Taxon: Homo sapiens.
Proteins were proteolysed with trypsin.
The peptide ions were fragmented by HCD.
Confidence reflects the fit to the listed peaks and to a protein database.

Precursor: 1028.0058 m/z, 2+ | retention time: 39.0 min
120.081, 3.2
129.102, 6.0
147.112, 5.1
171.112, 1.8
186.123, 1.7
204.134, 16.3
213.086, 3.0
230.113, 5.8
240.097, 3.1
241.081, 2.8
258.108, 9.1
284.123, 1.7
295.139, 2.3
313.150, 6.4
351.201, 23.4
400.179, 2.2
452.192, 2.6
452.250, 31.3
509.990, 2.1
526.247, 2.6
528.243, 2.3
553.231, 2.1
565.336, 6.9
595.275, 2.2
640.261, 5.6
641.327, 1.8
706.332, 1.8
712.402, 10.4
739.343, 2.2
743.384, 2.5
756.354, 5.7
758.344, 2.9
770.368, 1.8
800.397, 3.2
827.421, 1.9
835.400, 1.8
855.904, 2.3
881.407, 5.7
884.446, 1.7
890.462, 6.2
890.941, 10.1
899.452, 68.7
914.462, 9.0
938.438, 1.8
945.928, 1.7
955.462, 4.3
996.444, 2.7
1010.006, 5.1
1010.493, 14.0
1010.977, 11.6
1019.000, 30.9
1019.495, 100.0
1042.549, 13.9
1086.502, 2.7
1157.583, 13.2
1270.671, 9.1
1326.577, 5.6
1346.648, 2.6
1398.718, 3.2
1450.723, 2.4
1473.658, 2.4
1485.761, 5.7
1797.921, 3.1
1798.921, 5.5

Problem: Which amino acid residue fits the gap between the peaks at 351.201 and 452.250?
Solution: Between the peaks lies a gap of 101.049, matching threonine (T), for which the residue mass is 101.048.

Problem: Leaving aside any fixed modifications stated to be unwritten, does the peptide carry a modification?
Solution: No modifications to list.

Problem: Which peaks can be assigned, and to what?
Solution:
* 120.08 = immonium F
* 129.10 = y1-H2O
* 147.11 = y1
* 186.12 = y2-H2O
* 204.13 = y2
* 230.11 = a2
* 240.10 = b2-H2O
* 241.08 = b2-NH3
* 258.11 = b2
* 295.14 = internal PTN-H2O
* 313.15 = internal PTN
* 351.20 = y3
* 400.18 = internal PTNS
* 452.25 = y4
* 528.24 = internal PTNSQ
* 553.23 = b5-NH3
* 565.34 = y5
* 640.26 = b6-NH3
* 641.33 = internal PTNSQI
* 712.40 = y6
* 743.38 = y13++
* 800.40 = y14++
* 827.42 = y7
* 881.41 = b8-NH3
* 890.46 = y16-H2O++
* 890.94 = y16-NH3++
* 899.45 = y16++
* 914.46 = y8
* 955.46 = y17-NH3++
* 1019.00 = precursor-H2O++
* 1019.50 = precursor-NH3++
* 1042.55 = y9
* 1157.58 = y10
* 1270.67 = y11
* 1326.58 = b12-NH3
* 1398.72 = y12
* 1473.66 = b13-NH3
* 1485.76 = y13
* 1797.92 = y16
* 1798.92 = y16 M+1

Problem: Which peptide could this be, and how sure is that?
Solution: QEPTNSQIDKSDFITFGK
Certainty: 99%